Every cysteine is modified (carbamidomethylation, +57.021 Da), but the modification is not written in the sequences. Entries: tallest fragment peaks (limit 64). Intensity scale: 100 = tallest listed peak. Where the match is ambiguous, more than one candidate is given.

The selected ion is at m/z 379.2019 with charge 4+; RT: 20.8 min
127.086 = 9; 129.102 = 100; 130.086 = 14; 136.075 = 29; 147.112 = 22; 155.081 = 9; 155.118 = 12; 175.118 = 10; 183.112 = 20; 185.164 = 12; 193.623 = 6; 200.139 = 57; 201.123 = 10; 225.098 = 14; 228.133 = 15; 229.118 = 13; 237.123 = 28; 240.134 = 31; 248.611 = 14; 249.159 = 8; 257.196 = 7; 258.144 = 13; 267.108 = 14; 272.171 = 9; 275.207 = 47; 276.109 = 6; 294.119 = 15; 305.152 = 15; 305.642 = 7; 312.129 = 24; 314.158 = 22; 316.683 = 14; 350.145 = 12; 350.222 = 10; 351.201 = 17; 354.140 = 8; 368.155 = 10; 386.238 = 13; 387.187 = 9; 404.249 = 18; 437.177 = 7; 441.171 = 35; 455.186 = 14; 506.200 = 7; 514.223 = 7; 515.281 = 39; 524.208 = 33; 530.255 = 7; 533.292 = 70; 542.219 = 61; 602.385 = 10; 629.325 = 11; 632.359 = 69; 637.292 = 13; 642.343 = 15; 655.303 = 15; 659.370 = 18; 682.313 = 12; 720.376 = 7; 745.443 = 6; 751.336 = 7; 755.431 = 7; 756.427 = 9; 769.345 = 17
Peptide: SSHETLNIVEEKK (firm)
Modified residues: none; Elemental formula: C64H108N18O24; Monoisotopic mass: 1512.7784 Da; Share of listed intensity explained: 69%; Backbone bonds with an ion: 10 of 12; Source protein: Band 4.1-like protein 2 (EPB41L2, O43491); Position in protein: 682-694; Taxon: Homo sapiens; Precursor neutral mass: 1512.778 Da; Order taken from the database: S1-H3
Fragment annotation:
147.112,y1+
275.207,y2+
404.249,y3+
533.292,y4+
632.359,y5+
316.683,y5++
745.443,y6+
312.129,b3+
441.171,b4+
542.219,b5+
655.303,b6+
769.345,b7+
129.102,y1-H2O+
130.086,y1-NH3+
257.196,y2-H2O+
386.238,y3-H2O+
193.623,y3-H2O++
515.281,y4-H2O+
258.144,y4-H2O++
294.119,b3-H2O+
524.208,b5-H2O+
637.292,b6-H2O+
751.336,b7-H2O+
514.223,a5+
200.139,int LN-CO
201.123,int VE-CO
225.098,int SH
228.133,int LN
229.118,int VE
267.108,int HE
350.145,int HET-H2O
354.140,int SHE
368.155,int HET
387.187,int EEK
455.186,int SHET

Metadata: The sample was obtained from Homo sapiens. Sample conditions: clinical group: histologically normal; time: fetal; material: testis; extract: basic reversed-phase peptide fractionation; method: basic reversed-phase fractionation, LTQ Orbitrap Elite; fraction: 11. Fragmentation was carried out by HCD.